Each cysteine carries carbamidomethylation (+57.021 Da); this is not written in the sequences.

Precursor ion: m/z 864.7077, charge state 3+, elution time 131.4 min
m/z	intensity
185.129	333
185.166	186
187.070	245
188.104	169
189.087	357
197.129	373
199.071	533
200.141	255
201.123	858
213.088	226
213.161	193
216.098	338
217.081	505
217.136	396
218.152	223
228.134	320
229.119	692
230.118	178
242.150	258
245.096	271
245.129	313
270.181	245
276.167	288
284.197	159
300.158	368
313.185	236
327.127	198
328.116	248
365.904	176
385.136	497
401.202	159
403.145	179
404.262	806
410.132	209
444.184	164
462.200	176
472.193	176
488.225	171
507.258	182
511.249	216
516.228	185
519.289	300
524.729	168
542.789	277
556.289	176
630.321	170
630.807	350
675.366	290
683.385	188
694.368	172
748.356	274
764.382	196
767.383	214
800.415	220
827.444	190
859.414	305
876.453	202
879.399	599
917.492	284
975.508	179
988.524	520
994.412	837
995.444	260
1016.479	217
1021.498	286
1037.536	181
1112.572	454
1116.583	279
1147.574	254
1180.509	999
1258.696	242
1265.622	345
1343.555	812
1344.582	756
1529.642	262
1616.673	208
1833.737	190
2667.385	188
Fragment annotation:
- a2, 189.087
- b2-18, 199.071
- b2, 217.081
- internal GLL, 284.197
- b3-18, 328.116
- b4-18, 385.136
- internal TEGL, 401.202
- b4, 403.145
- y3, 404.262
- b5, 516.228
- y4, 519.289
- y6, 748.356
- y7, 879.399
- y8, 994.412
- y9, 1180.509
- y10, 1343.555
- y11, 1529.642
- y12, 1616.673
Possible sequences:
  N[Deamidated]TEGLLMTDSWYWDMNDDTRK - strong
Modifications: deamidation on N1
Error: +2.6 ppm
Cleavages seen: 12 of 20
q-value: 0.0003
Protein: ABC-type transporter, periplasmic component (Rmet_3518, Q1LHI6)
Protein positions: 269-289
Organism: Cupriavidus metallidurans
Observed mass: 2591.101 Da
Order taken from the database: N1-T2, E3-G4, L6-D9, N16-D17, T19-K21

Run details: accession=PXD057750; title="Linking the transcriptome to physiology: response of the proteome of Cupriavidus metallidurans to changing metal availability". The sample analysed here came from Cupriavidus metallidurans CH34. Sample conditions: medium: Tris-buffered mineral salt medium with sodium gluconate. Proteins were proteolysed with trypsin. These are HCD spectra acquired on Orbitrap Exploris 480.